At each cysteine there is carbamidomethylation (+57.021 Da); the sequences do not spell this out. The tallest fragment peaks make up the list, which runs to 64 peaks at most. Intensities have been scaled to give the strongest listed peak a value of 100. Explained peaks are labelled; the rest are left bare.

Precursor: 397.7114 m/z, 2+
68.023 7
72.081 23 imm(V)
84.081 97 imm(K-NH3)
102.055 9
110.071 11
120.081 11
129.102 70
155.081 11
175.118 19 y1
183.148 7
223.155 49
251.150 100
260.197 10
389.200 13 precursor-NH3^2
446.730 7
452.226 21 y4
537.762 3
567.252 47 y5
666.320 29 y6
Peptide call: KVDGGYR
Assignment confidence: very high, 99%
Modifications: none
Elemental formula: C34H55N11O11
Organism: Pseudomonas putida
Order not shown by the fragments: G4-Y6

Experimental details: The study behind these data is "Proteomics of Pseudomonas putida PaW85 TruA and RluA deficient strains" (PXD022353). Sample: Pseudomonas putida KT2440. Conditions of this sample: strain: PaW85 (KT2440 isogenic); material: whole cells; genotype: truA deletion; medium: M9 glucose + casamino acids; time: mid-log phase. Enzyme: trypsin. Instrument of acquisition: LTQ Orbitrap XL.